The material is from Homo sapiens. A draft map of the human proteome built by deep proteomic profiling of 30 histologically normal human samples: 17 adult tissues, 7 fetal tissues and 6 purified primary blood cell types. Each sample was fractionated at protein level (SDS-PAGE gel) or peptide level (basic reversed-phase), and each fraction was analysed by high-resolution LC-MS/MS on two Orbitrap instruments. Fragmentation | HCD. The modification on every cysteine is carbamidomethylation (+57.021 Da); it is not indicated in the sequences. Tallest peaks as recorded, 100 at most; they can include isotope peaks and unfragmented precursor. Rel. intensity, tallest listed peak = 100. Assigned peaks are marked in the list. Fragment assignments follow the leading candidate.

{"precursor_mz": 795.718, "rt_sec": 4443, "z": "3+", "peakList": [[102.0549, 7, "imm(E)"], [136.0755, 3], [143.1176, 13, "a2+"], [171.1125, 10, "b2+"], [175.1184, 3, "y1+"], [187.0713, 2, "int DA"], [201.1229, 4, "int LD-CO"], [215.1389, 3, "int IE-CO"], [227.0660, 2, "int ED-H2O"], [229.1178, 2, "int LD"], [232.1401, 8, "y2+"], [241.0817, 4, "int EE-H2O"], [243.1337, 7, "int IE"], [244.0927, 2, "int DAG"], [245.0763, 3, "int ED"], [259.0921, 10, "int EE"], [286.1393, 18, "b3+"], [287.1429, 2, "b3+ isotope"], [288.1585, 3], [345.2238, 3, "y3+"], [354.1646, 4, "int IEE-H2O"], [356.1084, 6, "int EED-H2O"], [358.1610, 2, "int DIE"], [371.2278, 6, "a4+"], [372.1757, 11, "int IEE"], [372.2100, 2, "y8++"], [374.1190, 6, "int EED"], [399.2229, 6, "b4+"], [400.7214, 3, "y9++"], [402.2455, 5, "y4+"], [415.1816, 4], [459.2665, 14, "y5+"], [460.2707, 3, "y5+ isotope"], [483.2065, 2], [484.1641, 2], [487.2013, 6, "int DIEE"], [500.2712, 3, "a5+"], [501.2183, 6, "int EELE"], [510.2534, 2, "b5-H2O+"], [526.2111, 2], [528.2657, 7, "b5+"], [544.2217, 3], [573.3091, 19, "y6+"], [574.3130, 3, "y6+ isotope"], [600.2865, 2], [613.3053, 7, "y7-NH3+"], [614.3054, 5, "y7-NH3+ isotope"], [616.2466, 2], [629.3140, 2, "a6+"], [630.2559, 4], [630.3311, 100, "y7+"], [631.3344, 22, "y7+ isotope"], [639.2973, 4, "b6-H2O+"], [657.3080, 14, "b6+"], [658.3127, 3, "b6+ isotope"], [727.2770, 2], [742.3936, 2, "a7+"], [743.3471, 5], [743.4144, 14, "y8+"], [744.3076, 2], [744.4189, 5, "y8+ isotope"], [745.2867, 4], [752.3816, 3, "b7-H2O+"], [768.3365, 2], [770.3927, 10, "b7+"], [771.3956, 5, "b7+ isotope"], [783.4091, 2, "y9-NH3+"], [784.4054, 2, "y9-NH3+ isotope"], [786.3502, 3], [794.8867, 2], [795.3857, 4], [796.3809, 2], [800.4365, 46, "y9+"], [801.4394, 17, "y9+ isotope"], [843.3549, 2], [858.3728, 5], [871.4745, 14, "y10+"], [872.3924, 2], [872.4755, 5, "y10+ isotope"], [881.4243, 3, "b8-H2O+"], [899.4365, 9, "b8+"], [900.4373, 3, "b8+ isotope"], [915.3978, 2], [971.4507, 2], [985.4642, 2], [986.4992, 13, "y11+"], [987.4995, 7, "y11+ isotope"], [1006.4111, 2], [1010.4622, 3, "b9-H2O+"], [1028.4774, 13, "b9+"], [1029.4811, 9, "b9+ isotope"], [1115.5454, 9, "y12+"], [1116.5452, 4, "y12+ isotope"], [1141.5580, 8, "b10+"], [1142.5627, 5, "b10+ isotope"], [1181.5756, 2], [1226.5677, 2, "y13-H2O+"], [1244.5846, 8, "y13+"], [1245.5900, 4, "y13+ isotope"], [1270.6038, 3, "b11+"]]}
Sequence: GLDIEELEEIEEDAGLGNGGLGR, probability 0.50; or GLDLEELEEIEEDAGLGNGGLGR, probability 0.50
The sequence fits with Ile and with Leu.
Observed mass: 2384.132 Da